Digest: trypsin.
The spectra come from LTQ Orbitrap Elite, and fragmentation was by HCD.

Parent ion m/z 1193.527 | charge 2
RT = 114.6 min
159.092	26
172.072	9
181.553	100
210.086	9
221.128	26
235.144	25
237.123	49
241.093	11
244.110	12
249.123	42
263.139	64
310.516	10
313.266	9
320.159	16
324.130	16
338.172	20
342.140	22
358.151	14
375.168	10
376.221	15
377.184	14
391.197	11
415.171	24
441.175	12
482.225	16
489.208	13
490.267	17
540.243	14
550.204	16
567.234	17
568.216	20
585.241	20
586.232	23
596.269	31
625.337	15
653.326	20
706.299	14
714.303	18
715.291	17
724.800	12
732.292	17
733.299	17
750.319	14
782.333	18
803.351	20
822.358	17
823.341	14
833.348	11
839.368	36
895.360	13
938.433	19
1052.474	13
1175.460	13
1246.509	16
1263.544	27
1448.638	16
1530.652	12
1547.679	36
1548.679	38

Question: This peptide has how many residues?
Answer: 21 residues in total.

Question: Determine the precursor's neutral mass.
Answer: 2385.039 Da, which is the difference m/z − 1.00728 multiplied by 2.

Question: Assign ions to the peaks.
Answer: 237.123 -> y2 +FA | 338.172 -> y3 +T | 482.225 -> y5 +GS | 596.269 -> y6 +N | 782.333 -> y7 +W | 839.368 -> y8 +G | 938.433 -> y9 +V | 1052.474 -> y10 +N | 263.139 -> b2 +VY | 376.221 -> b3 +I | 490.267 -> b4 +N | 653.326 -> b5 +Y | 1263.544 -> b10 | 1448.638 -> b12 +AN | 1547.679 -> b13 +V | 320.159 -> y3-H2O | 822.358 -> y8-NH3 | 1175.460 -> b9-NH3 | 1246.509 -> b10-NH3 | 1530.652 -> b13-NH3 | 235.144 -> a2 | 625.337 -> a5 | 172.072 -> int NG | 221.128 -> int TF-CO | 244.110 -> int GW | 249.123 -> int TF | 358.151 -> int GWN | 391.197 -> int YIN | 415.171 -> int GWNG | 441.175 -> int NYY | 159.092 -> immonium W | 1548.679 -> b13 M+1

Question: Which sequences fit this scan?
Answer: VYINYYDM[Oxidation]NAANVGWNGSTFA (very high)

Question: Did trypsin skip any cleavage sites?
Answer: Missed cleavages: none.